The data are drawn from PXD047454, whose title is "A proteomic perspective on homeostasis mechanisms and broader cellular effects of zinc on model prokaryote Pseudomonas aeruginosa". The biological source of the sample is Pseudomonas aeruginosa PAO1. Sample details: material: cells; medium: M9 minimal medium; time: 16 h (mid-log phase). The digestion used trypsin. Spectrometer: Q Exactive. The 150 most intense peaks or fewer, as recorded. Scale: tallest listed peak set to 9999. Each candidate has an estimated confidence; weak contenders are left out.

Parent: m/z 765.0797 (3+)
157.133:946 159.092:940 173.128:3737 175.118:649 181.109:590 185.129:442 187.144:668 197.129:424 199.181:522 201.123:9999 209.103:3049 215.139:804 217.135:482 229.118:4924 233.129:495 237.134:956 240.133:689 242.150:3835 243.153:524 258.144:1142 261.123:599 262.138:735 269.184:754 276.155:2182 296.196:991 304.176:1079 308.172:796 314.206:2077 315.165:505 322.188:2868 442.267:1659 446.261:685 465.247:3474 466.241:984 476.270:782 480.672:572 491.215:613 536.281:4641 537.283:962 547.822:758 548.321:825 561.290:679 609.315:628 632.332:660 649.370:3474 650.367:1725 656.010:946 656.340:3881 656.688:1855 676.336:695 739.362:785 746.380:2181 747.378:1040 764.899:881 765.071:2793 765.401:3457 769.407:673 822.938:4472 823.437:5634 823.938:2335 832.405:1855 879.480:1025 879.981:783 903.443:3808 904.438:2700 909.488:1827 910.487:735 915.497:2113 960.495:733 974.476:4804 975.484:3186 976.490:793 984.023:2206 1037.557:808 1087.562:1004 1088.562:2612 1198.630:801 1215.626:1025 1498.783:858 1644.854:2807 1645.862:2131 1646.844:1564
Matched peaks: none made
Sequences that fit: unknown
Measured neutral mass: 2292.217 Da